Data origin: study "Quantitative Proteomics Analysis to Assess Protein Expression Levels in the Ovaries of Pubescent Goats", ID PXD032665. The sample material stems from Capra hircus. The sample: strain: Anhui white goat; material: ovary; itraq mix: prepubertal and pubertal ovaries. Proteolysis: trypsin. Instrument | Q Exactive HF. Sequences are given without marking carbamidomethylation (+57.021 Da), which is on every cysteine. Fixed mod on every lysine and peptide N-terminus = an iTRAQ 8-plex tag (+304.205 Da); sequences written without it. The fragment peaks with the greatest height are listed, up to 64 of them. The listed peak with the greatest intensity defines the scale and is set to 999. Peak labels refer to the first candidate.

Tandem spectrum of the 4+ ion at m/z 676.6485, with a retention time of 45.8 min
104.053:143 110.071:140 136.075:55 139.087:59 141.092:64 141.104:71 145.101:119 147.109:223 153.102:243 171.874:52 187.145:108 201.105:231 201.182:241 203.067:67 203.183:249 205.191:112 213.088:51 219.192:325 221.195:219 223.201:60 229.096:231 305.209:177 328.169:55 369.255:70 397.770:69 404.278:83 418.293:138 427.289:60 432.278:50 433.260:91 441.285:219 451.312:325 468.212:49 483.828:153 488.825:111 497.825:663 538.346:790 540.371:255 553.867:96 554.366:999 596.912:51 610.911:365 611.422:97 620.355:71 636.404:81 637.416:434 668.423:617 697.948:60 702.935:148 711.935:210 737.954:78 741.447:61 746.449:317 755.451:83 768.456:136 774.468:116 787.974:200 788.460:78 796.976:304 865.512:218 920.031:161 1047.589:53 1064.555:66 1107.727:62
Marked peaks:
- y1, 451.312
- y2, 538.346
- y3, 637.416
- y4, 768.456
- y5, 865.512
- y5^2, 433.260
- b1^2, 369.255
- b2^2, 397.770
- b3^2, 441.285
- b4^2, 497.825
- b5, 1107.727
- b5^2, 554.366
- b6^2, 610.911
- b7^2, 668.423
- b8^2, 711.935
- b9^2, 755.451
- b12^2, 920.031
- b3-H2O^2, 432.278
- b4-H2O^2, 488.825
- b8-H2O^2, 702.935
- b9-H2O^2, 746.449
- b10-H2O^2, 796.976
- PMV internal, 328.169
- SLLI internal, 427.289
- imm. M, 104.053
- cleaved tag, 305.209
Matches:
* KGSLLIDSSTIDPMVSK: 99%
Theoretical neutral mass: 2702.5656 Da
Precursor mass error: -0.3 ppm
Share of listed intensity explained: 59%
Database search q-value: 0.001
Measured neutral mass: 2702.565 Da
Order taken from the database: T10-D12